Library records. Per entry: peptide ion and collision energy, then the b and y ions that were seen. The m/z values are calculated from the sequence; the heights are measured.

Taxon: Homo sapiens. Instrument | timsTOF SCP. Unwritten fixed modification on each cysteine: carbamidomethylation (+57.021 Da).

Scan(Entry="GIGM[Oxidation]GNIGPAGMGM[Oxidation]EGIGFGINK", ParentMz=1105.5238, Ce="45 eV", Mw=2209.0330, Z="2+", mzs=np.array([261.156, 431.261, 635.351, 659.318, 716.340, 805.457, 934.499, 1326.618]), intensities=np.array([46, 100, 57, 58, 85, 26, 34, 27]), label=["y2", "y4", "y6", "b7", "b8", "y8", "y9", "y13"])

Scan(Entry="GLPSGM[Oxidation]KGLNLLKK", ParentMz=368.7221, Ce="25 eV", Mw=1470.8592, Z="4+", mzs=np.array([275.208, 355.198, 372.689, 388.292, 429.231, 457.313, 486.253, 501.376, 542.795, 559.342, 615.419, 744.371, 857.455, 971.498]), intensities=np.array([74, 27, 71, 49, 100, 24, 57, 48, 40, 29, 26, 12, 26, 20]), label=["y2", "b4", "b8²⁺", "y3", "b9²⁺", "y8²⁺", "b10²⁺", "y4", "b11²⁺", "y10²⁺", "y5", "b8", "b9", "b10"])

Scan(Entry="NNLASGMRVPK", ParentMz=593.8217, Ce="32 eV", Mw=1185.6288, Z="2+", mzs=np.array([229.093, 244.166, 342.177, 413.214, 499.335, 630.376, 687.397, 774.429, 845.466, 943.478, 958.550, 1072.593]), intensities=np.array([39, 50, 30, 52, 30, 47, 49, 92, 100, 37, 34, 20]), label=["b2", "y2", "b3", "b4", "y4", "y5", "y6", "y7", "y8", "b9", "y9", "y10"])

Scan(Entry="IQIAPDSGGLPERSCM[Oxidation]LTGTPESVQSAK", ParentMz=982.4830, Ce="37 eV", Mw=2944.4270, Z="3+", mzs=np.array([355.234, 426.271, 725.383, 864.906, 952.510, 1003.505, 1260.589, 1352.649]), intensities=np.array([61, 86, 64, 100, 75, 54, 64, 83]), label=["b3", "b4", "b7", "b16²⁺", "b10", "y10", "y24²⁺", "y26²⁺"])

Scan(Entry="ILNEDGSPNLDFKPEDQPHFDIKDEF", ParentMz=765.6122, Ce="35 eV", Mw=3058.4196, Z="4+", mzs=np.array([341.218, 470.261, 538.251, 585.288, 651.335, 695.817, 766.362, 808.865, 826.394, 913.430, 940.437, 946.447, 1003.960, 1050.489, 1209.566, 1238.077, 1261.595]), intensities=np.array([36, 36, 39, 48, 39, 45, 19, 71, 94, 66, 47, 43, 55, 25, 100, 46, 64]), label=["b3", "b4", "y4", "b5", "y5", "y11²⁺", "y6", "y13²⁺", "b8", "y7", "b9", "y15²⁺", "y16²⁺", "y8", "y20²⁺", "y21²⁺", "b22²⁺"])

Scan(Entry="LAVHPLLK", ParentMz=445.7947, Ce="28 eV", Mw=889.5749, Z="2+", mzs=np.array([260.197, 284.197, 373.281, 421.256, 470.334, 518.309, 607.393, 631.393, 706.461, 744.477, 777.498]), intensities=np.array([52, 45, 55, 87, 90, 63, 62, 46, 63, 34, 100]), label=["y2", "b3", "y3", "b4", "y4", "b5", "y5", "b6", "y6", "b7", "y7"])

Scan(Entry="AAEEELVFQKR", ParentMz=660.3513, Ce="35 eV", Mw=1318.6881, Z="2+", mzs=np.array([272.124, 401.167, 919.536, 1145.584, 1177.621]), intensities=np.array([100, 78, 67, 76, 66]), label=["b3", "b4", "y7", "b10", "y9"])

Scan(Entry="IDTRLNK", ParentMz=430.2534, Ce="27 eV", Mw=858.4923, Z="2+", mzs=np.array([229.118, 330.166, 374.240, 486.267, 530.341, 599.351, 631.389, 713.394, 746.416]), intensities=np.array([24, 26, 28, 39, 22, 21, 93, 30, 100]), label=["b2", "b3", "y3", "b4", "y4", "b5", "y5", "b6", "y6"])

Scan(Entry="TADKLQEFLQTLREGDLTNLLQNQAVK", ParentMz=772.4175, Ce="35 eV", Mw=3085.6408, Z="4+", mzs=np.array([344.193, 416.214, 559.320, 687.378, 800.462, 913.547, 1046.552, 1087.558]), intensities=np.array([100, 74, 63, 75, 72, 31, 55, 95]), label=["y6²⁺", "b4", "y5", "y6", "y7", "y8", "b9", "b19²⁺"])

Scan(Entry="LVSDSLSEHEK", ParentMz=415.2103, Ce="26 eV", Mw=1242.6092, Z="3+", mzs=np.array([276.155, 315.148, 371.690, 413.214, 472.720, 502.251, 516.236, 542.257, 565.770, 615.335, 629.289, 742.373, 829.405, 944.432, 1031.464]), intensities=np.array([54, 70, 63, 37, 42, 26, 100, 47, 55, 38, 41, 48, 30, 24, 69]), label=["y2", "y5²⁺", "y6²⁺", "y3", "y8²⁺", "b5", "y9²⁺", "y4", "y10²⁺", "b6", "y5", "y6", "y7", "y8", "y9"])

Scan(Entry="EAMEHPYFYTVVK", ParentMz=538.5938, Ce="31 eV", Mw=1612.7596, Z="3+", mzs=np.array([246.181, 345.250, 446.297, 508.776, 577.306, 598.229, 609.361, 641.827, 707.347, 742.866, 756.429, 858.345, 919.492, 1016.545]), intensities=np.array([28, 35, 63, 100, 67, 29, 49, 54, 60, 74, 42, 59, 36, 76]), label=["y2", "y3", "y4", "y8²⁺", "y9²⁺", "b5", "y5", "y10²⁺", "y11²⁺", "y12²⁺", "y6", "b7", "y7", "y8"])

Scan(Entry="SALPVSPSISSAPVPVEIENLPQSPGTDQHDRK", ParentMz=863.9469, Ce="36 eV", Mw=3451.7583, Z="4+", mzs=np.array([272.160, 369.213, 468.282, 555.300, 555.314, 683.329, 683.358, 739.871, 796.892, 798.385, 852.483, 917.956, 939.515, 1080.538, 1097.584, 1178.598]), intensities=np.array([33, 73, 36, 59, 76, 76, 43, 27, 54, 100, 37, 60, 41, 45, 12, 15]), label=["b3", "b4", "b5", "y4", "b6", "y12²⁺", "y5", "y13²⁺", "y14²⁺", "y6", "b9", "y16²⁺", "b10", "y19²⁺", "b12", "y21²⁺"])

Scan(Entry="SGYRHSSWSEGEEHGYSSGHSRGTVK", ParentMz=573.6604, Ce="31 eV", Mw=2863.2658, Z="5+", mzs=np.array([301.146, 344.662, 404.250, 464.225, 481.217, 524.733, 601.284, 617.765, 682.287, 688.316, 775.348, 925.380, 961.427]), intensities=np.array([79, 100, 37, 40, 47, 52, 27, 37, 38, 5, 30, 42, 34]), label=["b5²⁺", "b6²⁺", "y4", "b4", "b8²⁺", "b9²⁺", "b5", "b11²⁺", "b12²⁺", "b6", "b7", "b16²⁺", "b8"])

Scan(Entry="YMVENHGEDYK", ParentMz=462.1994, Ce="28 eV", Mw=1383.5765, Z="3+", mzs=np.array([310.176, 425.203, 431.688, 496.209, 545.744, 611.264, 611.267, 748.326, 862.369, 991.412, 1075.415]), intensities=np.array([89, 36, 49, 42, 20, 100, 21, 17, 23, 27, 5]), label=["y2", "y3", "y7²⁺", "y8²⁺", "y9²⁺", "y10²⁺", "y5", "y6", "y7", "y8", "b9"])